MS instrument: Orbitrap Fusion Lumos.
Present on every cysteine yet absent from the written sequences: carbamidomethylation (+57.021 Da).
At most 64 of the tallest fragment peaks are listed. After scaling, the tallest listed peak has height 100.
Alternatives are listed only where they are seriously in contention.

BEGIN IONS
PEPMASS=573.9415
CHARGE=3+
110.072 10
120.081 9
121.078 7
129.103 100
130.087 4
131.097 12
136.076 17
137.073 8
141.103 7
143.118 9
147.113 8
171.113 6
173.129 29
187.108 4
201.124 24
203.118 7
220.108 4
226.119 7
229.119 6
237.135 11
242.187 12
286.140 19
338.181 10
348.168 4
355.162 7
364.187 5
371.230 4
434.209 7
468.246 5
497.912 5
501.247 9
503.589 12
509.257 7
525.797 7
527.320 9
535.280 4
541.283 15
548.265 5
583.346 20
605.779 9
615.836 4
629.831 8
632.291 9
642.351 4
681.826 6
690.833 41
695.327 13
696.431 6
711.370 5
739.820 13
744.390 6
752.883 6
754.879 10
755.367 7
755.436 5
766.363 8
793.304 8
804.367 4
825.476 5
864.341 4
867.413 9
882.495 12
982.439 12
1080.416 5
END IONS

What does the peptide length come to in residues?
15 amino acid residues.

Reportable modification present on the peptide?
Yes. Mods: phosphorylation on T14.

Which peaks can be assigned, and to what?
110.072 imm H, 136.076 imm Y, 141.103 b3-H2O²⁺, 143.118 internal GL-CO, 171.113 internal GL, 201.124 y2-H3PO4, 229.119 internal LD, 242.187 b2, 286.140 internal GLD, 348.168 y6-H3PO4²⁺, 364.187 y3-H3PO4, 434.209 y8-H3PO4²⁺, 501.247 y4-H3PO4, 527.320 b5, 541.283 p-H3PO4³⁺, 548.265 y10-H3PO4²⁺, 605.779 y11-H3PO4²⁺, 629.831 b12²⁺, 690.833 y13-H3PO4²⁺, 695.327 y6-H3PO4, 711.370 b13²⁺, 739.820 y13²⁺, 752.883 b14-H3PO4²⁺, 754.879 y14-H3PO4²⁺, 755.436 b7, 766.363 y7-H3PO4, 793.304 y6, 864.341 y7, 867.413 y8-H3PO4, 982.439 y9-H3PO4, 1080.416 y9

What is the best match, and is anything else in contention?
- LKGLDIDTAGHHYT[+79.9663]V	99%